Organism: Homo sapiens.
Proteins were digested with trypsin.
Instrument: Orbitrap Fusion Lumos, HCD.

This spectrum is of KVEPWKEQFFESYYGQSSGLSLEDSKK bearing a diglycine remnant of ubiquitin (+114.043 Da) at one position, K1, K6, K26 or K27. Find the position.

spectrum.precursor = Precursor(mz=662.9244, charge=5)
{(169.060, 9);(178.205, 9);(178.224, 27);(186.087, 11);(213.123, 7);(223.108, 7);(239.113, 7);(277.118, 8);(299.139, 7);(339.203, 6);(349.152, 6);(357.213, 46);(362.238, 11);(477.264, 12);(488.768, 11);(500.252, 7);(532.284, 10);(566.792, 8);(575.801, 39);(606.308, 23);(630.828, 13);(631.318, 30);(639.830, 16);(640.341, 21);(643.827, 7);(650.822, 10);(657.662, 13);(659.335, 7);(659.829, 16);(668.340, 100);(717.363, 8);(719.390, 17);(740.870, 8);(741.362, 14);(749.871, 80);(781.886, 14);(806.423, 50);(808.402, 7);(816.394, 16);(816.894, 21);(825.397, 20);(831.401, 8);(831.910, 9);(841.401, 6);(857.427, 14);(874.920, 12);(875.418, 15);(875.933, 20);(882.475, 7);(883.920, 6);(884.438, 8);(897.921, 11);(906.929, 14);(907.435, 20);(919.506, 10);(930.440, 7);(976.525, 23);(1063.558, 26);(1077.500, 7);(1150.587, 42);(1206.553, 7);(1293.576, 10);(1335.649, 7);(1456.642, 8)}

Assigned site K6: KVEPWK(gg)EQFFESYYGQSSGLSLEDSKK. The fragment evidence, b3+ at 357.213 and b5+ at 640.341, agrees with K6 but not with K1. A fit to y13++ at 668.340, y14++ at 749.871 and y7+ at 806.423 is obtained with K6 and not with K26. Localization to K6 is in line with y13++ at 668.340, y14++ at 749.871 and y7+ at 806.423; localization to K27 is not.

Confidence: firm
Fragment ions: 186.087 -> internal-GQ, 277.118 -> internal-FE, 339.203 -> b3-H2O+, 349.152 -> internal-YGQ, 357.213 -> b3+, 362.238 -> y3+, 477.264 -> y4+, 488.768 -> y9++, 500.252 -> y14+++, 532.284 -> y10++, 566.792 -> y11-H2O++, 575.801 -> y11++, 606.308 -> y5+, 630.828 -> y12-H2O++, 631.318 -> y12-NH3++, 639.830 -> y12++, 640.341 -> b5+, 643.827 -> b9++, 659.829 -> y13-NH3++, 668.340 -> y13++, 717.363 -> b10++, 719.390 -> y6+, 740.870 -> y14-H2O++, 741.362 -> y14-NH3++, 749.871 -> y14++, 781.886 -> b11++, 806.423 -> y7+, 816.394 -> b12-H2O++, 816.894 -> b12-NH3++, 825.397 -> b12++, 831.401 -> y15++, 831.910 -> y15++ isotope, 874.920 -> y16++, 875.418 -> y16++ isotope, 882.475 -> b6+, 897.921 -> b13-H2O++, 906.929 -> b13++, 907.435 -> b13++ isotope, 919.506 -> y8+, 930.440 -> y17-H2O++, 976.525 -> y9+, 1063.558 -> y10+, 1077.500 -> y19-H2O++, 1150.587 -> y11+, 1206.553 -> y21-NH3++